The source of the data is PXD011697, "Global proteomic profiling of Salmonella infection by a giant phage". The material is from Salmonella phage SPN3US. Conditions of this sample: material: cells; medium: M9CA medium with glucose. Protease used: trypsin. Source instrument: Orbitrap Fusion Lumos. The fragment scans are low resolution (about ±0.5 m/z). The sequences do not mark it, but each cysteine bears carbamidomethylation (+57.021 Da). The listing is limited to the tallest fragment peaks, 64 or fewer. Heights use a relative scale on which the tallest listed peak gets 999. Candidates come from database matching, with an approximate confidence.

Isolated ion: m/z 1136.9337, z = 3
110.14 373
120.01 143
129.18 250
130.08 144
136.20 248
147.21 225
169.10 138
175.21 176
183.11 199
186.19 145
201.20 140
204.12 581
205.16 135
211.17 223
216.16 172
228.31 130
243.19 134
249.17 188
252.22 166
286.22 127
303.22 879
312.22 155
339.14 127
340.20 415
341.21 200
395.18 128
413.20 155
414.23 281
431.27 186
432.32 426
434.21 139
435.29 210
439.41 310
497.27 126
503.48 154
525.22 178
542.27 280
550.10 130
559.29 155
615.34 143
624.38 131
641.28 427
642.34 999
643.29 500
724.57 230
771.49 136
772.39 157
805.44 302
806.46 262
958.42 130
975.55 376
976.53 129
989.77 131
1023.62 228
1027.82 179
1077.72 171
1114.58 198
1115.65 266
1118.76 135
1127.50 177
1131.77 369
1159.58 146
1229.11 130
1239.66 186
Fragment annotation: 147.21 -> y1; 204.12 -> y2; 303.22 -> y3; 432.32 -> y4; 642.34 -> y6; 805.44 -> y7; 975.55 -> y9; 1239.66 -> y11; 216.16 -> b2; 431.27 -> b4; 559.29 -> b5; 771.49 -> b7; 129.18 -> y1-H2O; 186.19 -> y2-H2O; 624.38 -> y6-H2O; 413.20 -> b4-H2O; 542.27 -> b5-NH3; 641.28 -> b6-NH3; 286.22 -> y3-NH3 or b3-NH3; 414.23 -> b4-NH3 or y4-H2O; 110.14 -> imm. H; 136.20 -> imm. Y; 643.29 -> y6 iso1; 976.53 -> y9 iso1
Matches:
- QSSQQVIHDLLDTLLQHNVTYGIYPIEVGK, probability 90%
Modified residues: none | Monoisotopic mass: 3407.7725 Da | Precursor error: +2.0 ppm | Share of listed intensity explained: 51% | Cleavages seen: 12 of 29 | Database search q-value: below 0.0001 | Protein match: Uncharacterized protein (SPN3US_0047, G5DEE0) | Position in protein: 240-269 | Protein's organism: Salmonella phage